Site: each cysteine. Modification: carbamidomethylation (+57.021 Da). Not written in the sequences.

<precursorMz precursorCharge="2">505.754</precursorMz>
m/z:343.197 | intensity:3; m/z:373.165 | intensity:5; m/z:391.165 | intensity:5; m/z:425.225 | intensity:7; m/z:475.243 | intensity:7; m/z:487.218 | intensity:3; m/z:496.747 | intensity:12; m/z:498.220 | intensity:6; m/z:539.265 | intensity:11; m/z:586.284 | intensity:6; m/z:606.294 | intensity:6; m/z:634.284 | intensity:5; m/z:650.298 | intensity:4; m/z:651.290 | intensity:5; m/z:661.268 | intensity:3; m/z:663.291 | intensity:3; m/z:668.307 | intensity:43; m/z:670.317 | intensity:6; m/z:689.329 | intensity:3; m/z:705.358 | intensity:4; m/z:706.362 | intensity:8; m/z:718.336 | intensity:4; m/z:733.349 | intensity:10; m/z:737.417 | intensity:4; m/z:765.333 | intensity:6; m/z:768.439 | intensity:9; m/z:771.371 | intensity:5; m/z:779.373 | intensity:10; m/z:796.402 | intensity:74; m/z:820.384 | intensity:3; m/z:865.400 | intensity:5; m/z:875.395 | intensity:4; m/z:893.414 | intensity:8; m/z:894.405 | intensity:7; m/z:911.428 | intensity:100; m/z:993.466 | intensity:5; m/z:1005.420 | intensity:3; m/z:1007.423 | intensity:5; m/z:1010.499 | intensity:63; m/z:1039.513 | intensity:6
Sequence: VDKENFMK - confident
Calculated monoisotopic mass: 1009.4903 Da
Share of listed intensity explained: 76%
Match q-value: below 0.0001
From protein: SusC-like TonB-dependent receptor (Fjoh_3127, A5FF77)
Taxon: Flavobacterium johnsoniae
Residues whose order the peaks leave open: M7-K8
Peak annotations:
mz,ion
911.428,y7
796.402,y6
1010.499,parent
668.307,y5
496.747,parent-H2O²⁺
539.265,y4
779.373,y6-NH3
733.349,b6
893.414,y7-H2O
894.405,y7-NH3
425.225,y3
586.284,b5
650.298,y5-H2O
705.358,a6
487.218,int DKEN
343.197,b3

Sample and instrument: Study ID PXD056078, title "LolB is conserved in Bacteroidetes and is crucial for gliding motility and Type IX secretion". The sample was taken from Flavobacterium johnsoniae. Digestion: trypsin. Recorded on timsTOF Pro.